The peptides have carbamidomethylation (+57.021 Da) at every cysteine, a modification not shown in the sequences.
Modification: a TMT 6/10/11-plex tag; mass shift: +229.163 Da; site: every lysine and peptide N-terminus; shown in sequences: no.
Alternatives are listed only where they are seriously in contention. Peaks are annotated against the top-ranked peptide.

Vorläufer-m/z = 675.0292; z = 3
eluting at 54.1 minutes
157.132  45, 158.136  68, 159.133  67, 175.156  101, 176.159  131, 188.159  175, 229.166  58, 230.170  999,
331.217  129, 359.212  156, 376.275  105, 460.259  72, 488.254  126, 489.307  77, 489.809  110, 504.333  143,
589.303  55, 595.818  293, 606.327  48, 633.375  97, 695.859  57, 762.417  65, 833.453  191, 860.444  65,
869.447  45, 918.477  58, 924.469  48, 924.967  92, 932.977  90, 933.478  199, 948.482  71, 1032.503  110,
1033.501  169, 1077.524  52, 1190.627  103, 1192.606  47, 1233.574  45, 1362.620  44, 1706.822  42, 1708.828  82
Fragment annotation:
- y2+, 504.333
- y3+, 633.375
- y4+, 762.417
- y5+, 833.453
- y6+, 948.482
- y7+, 1077.524
- b1+, 359.212
- b2+, 488.254
- b3+, 589.303
- b6+, 1190.627
- b6++, 595.818
- b8++, 695.859
- a1+, 331.217
- a2+, 460.259
- tag ion, 230.170
Sequences that fit:
  EETKEDAEEKQ, firm, 99%
Molecular formula: C77[13C]12H146N17[15N]3O32; Theoretical neutral mass: 2022.0726 Da; Matched intensity: 55%; Protein match: Ran-specific GTPase-activating protein (RANBP1, P43487); Position in protein: 191-201; Measured neutral mass: 2022.066 Da; Stretches of unproven order: K10-Q11

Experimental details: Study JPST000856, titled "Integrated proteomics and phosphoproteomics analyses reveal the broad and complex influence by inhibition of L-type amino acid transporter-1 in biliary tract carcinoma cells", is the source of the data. organism=Homo sapiens. Proteins were cut into peptides with trypsin. Note that the instrument was Q Exactive.